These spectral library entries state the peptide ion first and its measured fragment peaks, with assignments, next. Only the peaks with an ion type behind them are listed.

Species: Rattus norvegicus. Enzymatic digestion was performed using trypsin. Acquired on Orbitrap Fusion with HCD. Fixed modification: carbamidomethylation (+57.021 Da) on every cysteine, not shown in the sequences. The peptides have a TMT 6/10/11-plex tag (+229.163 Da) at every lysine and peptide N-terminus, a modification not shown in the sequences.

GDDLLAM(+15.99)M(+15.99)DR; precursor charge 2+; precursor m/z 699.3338
158.092	124	y1-NH3
175.119	581	y1
230.170	443	intact tag
273.119	95	y2-NH3
287.192	47	b1
290.146	150	y2
373.184	64	y3-CH4SO
374.224	59	a2
402.219	253	b2
489.251	70	a3
517.246	999	b3
602.335	110	a4
630.330	689	b4
667.335	119	prec-CH4SO++
715.419	224	a5
743.414	534	b5
786.456	64	a6
814.451	364	b6
897.487	117	b7-CH4SO
How sure: confident, 99%

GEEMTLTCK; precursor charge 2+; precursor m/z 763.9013
215.085	16	int MT-H2O
230.170	999	intact tag
233.095	18	int MT
259.092	22	int EE
259.197	79	a1
262.086	13	int TC
287.192	150	b1
359.249	12	y1-NH3
376.276	237	y1
388.240	255	a2
416.234	368	b2
517.282	310	a3
536.307	284	y2
545.277	641	b3
619.343	17	y3-H2O
637.354	304	y3
648.322	188	a4
676.317	395	b4
749.370	199	a5
750.438	130	y4
754.896	23	prec-H2O++
759.354	172	b5-H2O
777.365	421	b5
851.486	96	y5
862.454	124	a6
872.438	73	b6-H2O
890.449	190	b6
963.500	33	a7
973.485	69	b7-H2O
982.525	83	y6
991.496	106	b7
1093.554	16	y7-H2O
1111.569	40	y7
1123.536	19	a8
1133.516	14	b8-H2O
1151.526	38	b8
How sure: confident, 99%